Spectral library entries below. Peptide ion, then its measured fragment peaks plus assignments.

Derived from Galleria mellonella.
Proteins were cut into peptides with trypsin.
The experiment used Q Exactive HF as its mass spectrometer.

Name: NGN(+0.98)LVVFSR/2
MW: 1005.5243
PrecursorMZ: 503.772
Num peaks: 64
200.140 129
201.124 191
221.129 212
226.120 53
228.135 96
233.166 159
235.108 128 internal FS
235.144 106
236.277 51
240.134 86
245.126 141 y2-NH3
258.145 112
261.161 100
262.152 97 y2
263.140 144
272.174 77
275.173 62
287.100 271 b3
288.082 379
297.162 52
299.063 93
301.188 143
310.178 73
335.184 58
343.700 64
353.492 57
355.161 82
367.061 54
372.189 70
374.179 62
376.160 64
377.193 62
383.158 97 b4-NH3
392.194 144 y3-NH3
393.189 99
401.169 57
409.219 267 y3
418.997 66
427.219 85
430.491 55
454.226 92
472.250 61
489.246 110
491.260 70 y4-NH3
494.746 110
508.220 105
508.289 999 y4
519.281 79
524.774 99
589.280 87
589.795 74
607.357 860 y5
621.301 136
640.804 150
654.803 82
661.812 129
663.319 74
670.819 141
676.326 69
720.443 268 y6
734.382 73
758.486 78
835.465 95 y7
892.490 146 y8
ID confidence: 90%
Alternatives: N(+0.98)GNLVVFSR - 10%